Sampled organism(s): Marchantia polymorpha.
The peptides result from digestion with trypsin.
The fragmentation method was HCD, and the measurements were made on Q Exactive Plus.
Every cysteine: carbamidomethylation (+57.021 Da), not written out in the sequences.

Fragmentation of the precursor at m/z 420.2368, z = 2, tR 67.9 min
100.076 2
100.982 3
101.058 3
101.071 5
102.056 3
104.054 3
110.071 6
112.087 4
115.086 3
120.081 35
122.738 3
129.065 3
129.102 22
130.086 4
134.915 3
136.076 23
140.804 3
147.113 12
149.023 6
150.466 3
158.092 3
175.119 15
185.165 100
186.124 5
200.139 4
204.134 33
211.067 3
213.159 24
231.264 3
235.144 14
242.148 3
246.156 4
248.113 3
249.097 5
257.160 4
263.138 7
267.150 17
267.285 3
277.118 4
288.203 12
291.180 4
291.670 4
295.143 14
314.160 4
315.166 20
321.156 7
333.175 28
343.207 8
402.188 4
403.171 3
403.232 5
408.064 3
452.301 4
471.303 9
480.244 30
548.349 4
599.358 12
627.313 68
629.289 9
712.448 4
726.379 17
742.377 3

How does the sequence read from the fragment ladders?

The uncharged mass of the precursor at m/z 420.2368 (2+) is 838.459 Da.

From the C-terminus, the y series, with water plus one proton (19.018) as its origin:
y1 147.113: +128.095 = K
y2 204.134: +57.021 = G
y3 333.175: +129.041 = E
y4 480.244: +147.069 = F
y5 627.313: +147.069 = F
y6 726.379: +99.066 = V
Step from the last y ion to MH+: 113.09 = L/I

The matched peptide reads LVFFEGK and has a calculated mass of 838.459 Da. Note that the steps do not separate L from I.

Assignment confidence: 0.99
Annotated peaks:
185.165	a2
627.313	y5
120.081	Imm-F
204.134	y2
480.244	y4
333.175	y3
213.159	b2
129.102	y1-18
315.166	y3-18
267.150	int(FF-28)
726.379	y6
295.143	int(FF)
147.113	y1
186.124	y2-18
314.160	y5^2
130.086	y1-17
277.118	int(FE)
102.056	Imm-E